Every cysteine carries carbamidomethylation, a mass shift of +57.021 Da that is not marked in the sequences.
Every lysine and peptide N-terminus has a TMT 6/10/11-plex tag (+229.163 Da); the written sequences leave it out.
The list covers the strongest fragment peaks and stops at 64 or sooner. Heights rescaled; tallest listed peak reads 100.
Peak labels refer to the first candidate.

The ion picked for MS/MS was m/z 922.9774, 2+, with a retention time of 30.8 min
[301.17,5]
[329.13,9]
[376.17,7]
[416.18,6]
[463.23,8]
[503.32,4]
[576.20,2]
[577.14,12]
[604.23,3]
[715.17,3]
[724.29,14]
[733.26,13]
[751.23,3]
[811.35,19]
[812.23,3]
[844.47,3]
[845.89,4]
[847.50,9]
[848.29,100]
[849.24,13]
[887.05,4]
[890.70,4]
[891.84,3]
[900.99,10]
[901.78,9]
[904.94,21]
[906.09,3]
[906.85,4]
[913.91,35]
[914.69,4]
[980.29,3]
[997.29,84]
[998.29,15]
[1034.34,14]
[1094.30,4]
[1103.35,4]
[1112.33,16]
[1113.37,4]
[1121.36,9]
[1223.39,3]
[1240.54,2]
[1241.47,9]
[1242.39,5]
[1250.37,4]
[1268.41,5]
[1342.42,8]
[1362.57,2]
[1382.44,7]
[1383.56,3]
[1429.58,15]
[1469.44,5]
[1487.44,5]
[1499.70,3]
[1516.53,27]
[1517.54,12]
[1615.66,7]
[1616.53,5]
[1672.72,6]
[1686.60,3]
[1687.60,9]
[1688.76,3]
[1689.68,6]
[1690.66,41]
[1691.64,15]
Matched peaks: 376.17 [y1+ +K], 463.23 [y2+ +S], 577.14 [y3+ +N], 724.29 [y4+ +F], 811.35 [y5+ +S], 997.29 [y6+ +W], 1112.33 [y7+ +D], 1241.47 [y8+ +E], 1342.42 [y9+ +T], 1429.58 [y10+ +S], 1516.53 [y11+ +S], 329.13 [b1+ +V], 416.18 [b2+ +S], 604.23 [b4+ +ST], 733.26 [b5+ +E], 848.29 [b6+ +D], 1034.34 [b7+ +W], 1121.36 [b8+ +S], 1268.41 [b9+ +F], 1382.44 [b10+ +N], 1469.44 [b11+ +S], 980.29 [y6-NH3+], 1223.39 [y8-H2O+], 1499.70 [y11-NH3+], 1103.35 [b8-H2O+], 1250.37 [b9-H2O+], 301.17 [a1+], 576.20 [a4+], 1240.54 [a9+], 913.91 [prec-H2O++], 812.23 [y5+ isotope], 849.24 [b6+ isotope], 998.29 [y6+ isotope], 1113.37 [y7+ isotope], 1242.39 [y8+ isotope], 1383.56 [b10+ isotope], 1517.54 [y11+ isotope]
Suggested sequence: VSSTEDWSFNSK (99%)
Chemical formula: C76[13C]8H127N17[15N]2O27 | Calculated monoisotopic mass: 1843.9358 Da | Bond coverage: 11 of 11 | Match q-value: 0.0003 | Source protein: Beta-mannosidase (MANBA, O00462) | Position in protein: 569-580 | Precursor neutral mass: 1843.940 Da | Order not fixed by the main ion series: none

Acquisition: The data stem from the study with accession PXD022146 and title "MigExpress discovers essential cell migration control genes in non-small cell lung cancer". The sample is from Homo sapiens. Proteomes of 54 non-small cell lung cancer cell lines, classed by measured migration speed, were profiled to find genes whose expression differs between fast- and slow-migrating cells. Cell lines were multiplexed with TMT10plex together with a pooled reference, and each plex was fractionated before LC-MS. Recorded for this sample: material: cultured cells (cell lysate); medium: RPMI with 10% FBS. Peptides were generated by digestion with trypsin. MS instrument: Orbitrap Fusion Lumos | fragmentation: CID. Fragments were measured at unit resolution, so match them within 0.5 m/z.